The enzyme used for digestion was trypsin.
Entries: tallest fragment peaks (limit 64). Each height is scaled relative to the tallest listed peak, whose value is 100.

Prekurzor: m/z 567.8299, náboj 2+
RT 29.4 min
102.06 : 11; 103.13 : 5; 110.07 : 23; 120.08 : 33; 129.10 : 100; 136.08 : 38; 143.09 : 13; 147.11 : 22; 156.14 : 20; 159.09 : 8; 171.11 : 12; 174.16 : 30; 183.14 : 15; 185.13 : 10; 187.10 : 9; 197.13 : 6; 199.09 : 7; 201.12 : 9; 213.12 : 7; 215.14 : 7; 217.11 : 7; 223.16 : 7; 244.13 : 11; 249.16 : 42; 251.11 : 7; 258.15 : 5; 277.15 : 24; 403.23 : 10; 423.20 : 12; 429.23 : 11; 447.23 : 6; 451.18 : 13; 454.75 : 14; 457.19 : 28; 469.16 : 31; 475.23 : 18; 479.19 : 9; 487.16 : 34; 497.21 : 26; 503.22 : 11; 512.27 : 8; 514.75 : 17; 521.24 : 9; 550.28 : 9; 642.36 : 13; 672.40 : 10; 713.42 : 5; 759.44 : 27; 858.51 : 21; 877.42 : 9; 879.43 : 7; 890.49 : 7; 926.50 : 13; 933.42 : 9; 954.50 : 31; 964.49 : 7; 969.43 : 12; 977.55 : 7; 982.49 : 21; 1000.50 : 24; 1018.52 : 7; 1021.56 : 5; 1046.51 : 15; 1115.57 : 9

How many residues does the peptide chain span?
11 amino acid residues.

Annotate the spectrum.
403.23 -> y4; 672.40 -> y7 +GLV; 759.44 -> y8 +S; 858.51 -> y9 +V; 277.15 -> b2 +LY; 129.10 -> y1-H2O; 249.16 -> a2; 136.08 -> Imm-Y

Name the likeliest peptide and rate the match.
LYVSGLVAQGK
Posterior probability: 0.99